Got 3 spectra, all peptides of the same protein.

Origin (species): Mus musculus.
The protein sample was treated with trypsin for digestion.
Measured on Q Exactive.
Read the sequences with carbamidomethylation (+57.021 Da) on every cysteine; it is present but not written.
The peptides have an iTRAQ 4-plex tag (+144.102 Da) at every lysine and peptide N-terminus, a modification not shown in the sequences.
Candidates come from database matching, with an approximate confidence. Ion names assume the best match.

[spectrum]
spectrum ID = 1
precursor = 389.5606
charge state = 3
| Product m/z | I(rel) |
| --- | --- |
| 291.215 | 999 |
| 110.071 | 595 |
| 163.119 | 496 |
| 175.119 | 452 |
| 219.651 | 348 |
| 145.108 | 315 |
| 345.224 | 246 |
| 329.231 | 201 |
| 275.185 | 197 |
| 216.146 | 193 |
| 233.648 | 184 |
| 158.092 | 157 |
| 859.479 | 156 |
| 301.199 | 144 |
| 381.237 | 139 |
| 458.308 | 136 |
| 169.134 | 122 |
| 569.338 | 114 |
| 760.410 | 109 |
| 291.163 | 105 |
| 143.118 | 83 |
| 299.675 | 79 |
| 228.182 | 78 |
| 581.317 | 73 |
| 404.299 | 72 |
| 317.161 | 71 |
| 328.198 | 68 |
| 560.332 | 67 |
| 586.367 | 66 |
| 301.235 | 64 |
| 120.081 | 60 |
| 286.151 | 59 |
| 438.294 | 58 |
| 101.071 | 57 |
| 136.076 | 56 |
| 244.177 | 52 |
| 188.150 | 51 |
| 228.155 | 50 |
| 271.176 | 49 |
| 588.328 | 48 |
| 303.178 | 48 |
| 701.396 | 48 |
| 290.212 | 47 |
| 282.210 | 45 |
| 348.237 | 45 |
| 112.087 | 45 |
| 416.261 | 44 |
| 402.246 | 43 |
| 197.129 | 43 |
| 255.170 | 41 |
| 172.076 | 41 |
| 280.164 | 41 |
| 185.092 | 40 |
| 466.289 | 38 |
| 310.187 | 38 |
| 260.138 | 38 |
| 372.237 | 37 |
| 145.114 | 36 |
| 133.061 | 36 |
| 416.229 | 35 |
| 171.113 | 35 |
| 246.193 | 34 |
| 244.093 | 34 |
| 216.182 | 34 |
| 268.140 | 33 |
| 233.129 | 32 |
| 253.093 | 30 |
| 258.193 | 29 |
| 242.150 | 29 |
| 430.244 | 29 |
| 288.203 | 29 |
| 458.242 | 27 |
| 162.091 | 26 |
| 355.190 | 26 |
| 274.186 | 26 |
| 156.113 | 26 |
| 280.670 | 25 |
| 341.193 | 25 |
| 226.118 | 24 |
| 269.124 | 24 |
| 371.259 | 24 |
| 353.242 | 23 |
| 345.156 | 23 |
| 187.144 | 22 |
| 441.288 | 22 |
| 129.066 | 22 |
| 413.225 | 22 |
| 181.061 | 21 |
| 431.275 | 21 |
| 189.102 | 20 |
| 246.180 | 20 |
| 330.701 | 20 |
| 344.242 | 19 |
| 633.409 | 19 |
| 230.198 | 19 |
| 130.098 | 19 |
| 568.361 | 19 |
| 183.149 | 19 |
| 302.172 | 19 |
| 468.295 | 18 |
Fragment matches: y1+ 175.119 | y2+ 288.203 | y3+ 345.224 | y4+ 458.308 | y5+ 586.367 | y6+ 701.396 | b1+ 216.146 | b2+ 329.231 | b3+ 466.289 | b3++ 233.648 | b4+ 581.317 | b4++ 291.163 | b5++ 355.190 | y1-NH3+ 158.092 | y2-NH3+ 271.176 | y3-NH3+ 328.198 | y5-NH3+ 569.338 | a1+ 188.150 | a2+ 301.235 | a3+ 438.294 | imm Q 101.071 | imm H 110.071 | imm R-NH3 112.087 | whole tag 145.108
Sequence: ALHDQLGLR
Estimated confidence: highly likely
Also possible: none

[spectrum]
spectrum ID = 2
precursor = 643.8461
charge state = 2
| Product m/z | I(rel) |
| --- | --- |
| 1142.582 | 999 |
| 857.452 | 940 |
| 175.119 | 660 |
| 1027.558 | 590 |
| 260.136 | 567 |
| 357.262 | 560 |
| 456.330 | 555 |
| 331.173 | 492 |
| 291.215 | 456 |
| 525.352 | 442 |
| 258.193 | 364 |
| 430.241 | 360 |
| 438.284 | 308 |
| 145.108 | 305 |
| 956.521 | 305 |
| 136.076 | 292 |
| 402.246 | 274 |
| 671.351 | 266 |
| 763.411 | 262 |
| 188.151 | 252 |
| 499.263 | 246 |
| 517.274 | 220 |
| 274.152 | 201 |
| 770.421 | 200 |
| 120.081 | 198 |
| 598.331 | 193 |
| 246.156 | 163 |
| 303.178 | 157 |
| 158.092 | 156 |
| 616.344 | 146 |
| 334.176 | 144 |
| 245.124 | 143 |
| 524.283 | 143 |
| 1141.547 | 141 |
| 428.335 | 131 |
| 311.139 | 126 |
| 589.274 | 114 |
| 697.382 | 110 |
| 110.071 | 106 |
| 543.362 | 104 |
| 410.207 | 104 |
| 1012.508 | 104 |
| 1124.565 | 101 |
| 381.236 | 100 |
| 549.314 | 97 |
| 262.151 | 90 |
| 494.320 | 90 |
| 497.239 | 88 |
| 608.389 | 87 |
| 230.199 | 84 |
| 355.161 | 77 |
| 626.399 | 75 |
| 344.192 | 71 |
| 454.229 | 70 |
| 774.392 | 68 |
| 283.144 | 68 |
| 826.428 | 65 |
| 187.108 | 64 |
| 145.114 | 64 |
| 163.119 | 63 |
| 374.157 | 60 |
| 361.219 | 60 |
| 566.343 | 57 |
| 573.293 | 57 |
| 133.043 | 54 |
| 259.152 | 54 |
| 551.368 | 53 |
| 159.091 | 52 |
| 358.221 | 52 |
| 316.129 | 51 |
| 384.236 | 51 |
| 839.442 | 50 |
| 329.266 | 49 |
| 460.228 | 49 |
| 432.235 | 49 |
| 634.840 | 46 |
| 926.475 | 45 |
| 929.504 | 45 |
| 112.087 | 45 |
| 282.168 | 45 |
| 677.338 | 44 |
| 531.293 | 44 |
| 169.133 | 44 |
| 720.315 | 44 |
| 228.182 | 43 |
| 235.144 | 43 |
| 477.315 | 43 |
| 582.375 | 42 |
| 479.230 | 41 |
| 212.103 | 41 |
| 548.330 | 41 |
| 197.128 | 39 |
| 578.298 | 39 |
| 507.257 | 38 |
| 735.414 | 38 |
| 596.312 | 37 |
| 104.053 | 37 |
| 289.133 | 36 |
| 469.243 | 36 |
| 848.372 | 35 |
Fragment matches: y1+ 175.119 | y2+ 262.151 | y3+ 361.219 | y4+ 524.283 | y5+ 671.351 | y6+ 770.421 | y7+ 857.452 | y8+ 956.521 | y9+ 1027.558 | b1+ 260.136 | b2+ 331.173 | b3+ 430.241 | b4+ 517.274 | b5+ 616.344 | b6+ 763.411 | b7+ 926.475 | y1-NH3+ 158.092 | y2-NH3+ 245.124 | y3-NH3+ 344.192 | y4-NH3+ 507.257 | y7-H2O+ 839.442 | b4-H2O+ 499.263 | b5-H2O+ 598.331 | a2+ 303.178 | a3+ 402.246 | a6+ 735.414 | precursor-H2O++ 634.840 | VS internal 187.108 | FY-CO internal 283.144 | FY internal 311.139 | SVF internal 334.176 | VFY internal 410.207 | SVFY internal 497.239 | imm R-NH3 112.087 | imm F 120.081 | imm Y 136.076 | whole tag 145.108
Sequence: DAVSVFYVSR
Estimated confidence: almost certain
Also possible: none

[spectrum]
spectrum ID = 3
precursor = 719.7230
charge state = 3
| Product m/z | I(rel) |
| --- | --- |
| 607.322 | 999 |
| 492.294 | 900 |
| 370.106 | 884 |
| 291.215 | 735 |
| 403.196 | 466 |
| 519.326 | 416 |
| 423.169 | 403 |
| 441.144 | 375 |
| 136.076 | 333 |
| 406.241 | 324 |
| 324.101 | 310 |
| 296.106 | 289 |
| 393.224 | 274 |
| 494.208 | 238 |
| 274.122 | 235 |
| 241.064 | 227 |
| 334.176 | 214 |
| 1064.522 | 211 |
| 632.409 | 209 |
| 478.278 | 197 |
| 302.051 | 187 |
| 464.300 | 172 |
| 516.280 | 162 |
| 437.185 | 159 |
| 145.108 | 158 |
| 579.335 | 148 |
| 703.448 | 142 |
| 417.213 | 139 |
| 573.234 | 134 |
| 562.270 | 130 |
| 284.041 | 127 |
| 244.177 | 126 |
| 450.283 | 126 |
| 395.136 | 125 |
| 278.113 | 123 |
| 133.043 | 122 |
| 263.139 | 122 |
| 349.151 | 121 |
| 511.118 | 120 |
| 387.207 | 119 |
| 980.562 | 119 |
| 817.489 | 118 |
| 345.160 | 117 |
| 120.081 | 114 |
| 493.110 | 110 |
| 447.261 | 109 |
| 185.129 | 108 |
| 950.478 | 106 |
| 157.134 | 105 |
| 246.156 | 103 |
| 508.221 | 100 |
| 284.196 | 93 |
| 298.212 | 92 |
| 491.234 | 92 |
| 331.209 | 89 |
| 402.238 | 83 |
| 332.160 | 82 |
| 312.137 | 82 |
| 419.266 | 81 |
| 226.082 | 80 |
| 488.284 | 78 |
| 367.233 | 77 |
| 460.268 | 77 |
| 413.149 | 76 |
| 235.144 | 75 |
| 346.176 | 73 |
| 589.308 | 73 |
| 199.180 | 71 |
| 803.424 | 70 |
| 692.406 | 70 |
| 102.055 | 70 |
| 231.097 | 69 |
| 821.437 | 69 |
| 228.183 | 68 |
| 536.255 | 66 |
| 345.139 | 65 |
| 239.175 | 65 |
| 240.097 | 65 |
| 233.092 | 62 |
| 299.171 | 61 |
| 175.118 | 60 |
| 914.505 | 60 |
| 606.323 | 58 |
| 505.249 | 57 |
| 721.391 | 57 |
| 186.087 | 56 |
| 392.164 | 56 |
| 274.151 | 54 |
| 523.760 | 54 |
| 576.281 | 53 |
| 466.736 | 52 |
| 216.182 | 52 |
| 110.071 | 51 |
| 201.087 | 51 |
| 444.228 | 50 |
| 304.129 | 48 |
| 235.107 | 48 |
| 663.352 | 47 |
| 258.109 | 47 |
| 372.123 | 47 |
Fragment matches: y1+ 291.215 | y2+ 406.241 | y3+ 519.326 | y4+ 632.409 | y5+ 703.448 | y6+ 817.489 | y7+ 980.562 | b1+ 246.156 | b2+ 393.224 | b3+ 492.294 | b6+ 821.437 | b7+ 950.478 | b8+ 1064.522 | b6-H2O+ 803.424 | a3+ 464.300 | AII internal 298.212 | NAI internal 299.171 | TEN internal 345.139 | YNA internal 349.151 | PMTEN internal 573.234 | imm E 102.055 | imm F 120.081 | imm Y 136.076 | whole tag 145.108
Sequence: TFVPMTENIYNAIIDK
Estimated confidence: almost certain
Also possible: none

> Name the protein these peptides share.
Long-chain fatty acid transport protein 2 (Slc27a2, O35488).

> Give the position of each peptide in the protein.
ALHDQLGLR (94-102), DAVSVFYVSR (175-184), TFVPMTENIYNAIIDK (601-616).

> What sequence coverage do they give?
They cover 35 of 620 residues (6%).